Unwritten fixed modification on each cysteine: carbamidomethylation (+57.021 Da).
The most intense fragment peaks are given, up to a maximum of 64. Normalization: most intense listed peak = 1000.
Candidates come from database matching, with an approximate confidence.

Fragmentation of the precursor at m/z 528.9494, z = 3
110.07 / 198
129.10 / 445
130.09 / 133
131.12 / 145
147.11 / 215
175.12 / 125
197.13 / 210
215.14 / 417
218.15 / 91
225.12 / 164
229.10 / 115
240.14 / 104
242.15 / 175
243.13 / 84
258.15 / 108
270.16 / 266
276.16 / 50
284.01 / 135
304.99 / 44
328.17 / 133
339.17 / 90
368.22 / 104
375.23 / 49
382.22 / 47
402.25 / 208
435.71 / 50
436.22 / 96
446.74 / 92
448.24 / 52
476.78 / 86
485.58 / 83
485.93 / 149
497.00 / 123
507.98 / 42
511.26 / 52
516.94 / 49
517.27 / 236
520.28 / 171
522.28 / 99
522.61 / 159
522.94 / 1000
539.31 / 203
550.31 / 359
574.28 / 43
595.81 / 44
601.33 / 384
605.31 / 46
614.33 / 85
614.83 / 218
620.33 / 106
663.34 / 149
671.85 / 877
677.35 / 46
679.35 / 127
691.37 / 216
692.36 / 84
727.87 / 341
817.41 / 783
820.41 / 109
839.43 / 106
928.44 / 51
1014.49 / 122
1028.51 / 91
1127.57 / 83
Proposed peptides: {"ELNEFREKHNIR": "very strong, 99%"}
Modifications: none | Chemical formula: C68H109N23O21 | Monoisotopic mass: 1583.8168 Da | Bonds covered: 7 of 11 | Source protein: Prefoldin subunit 2 (PFDN2, Q9UHV9) | Organism: Homo sapiens | Observed mass: 1583.826 Da | Stretches of unproven order: E1-L2, R6-K8, N10-I11
Fragment ions: imm(H) = 110.07, y1 = 175.12, a2 = 215.14, b2-18 = 225.12, internal-EK-18 = 240.14, b2 = 243.13, internal-EK = 258.15, y4^2+ = 270.16, b3-18 = 339.17, y3 = 402.25, y7^2+ = 476.78, y4-17 = 522.28, prec-18^3+ = 522.94, y4 = 539.31, y8^2+ = 550.31, y9^2+ = 614.83, y10-17^2+ = 663.34, y10^2+ = 671.85, b8-18 = 1028.51

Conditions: The specimen is from Homo sapiens. Protease used: trypsin. The experiment used HCD for fragmentation.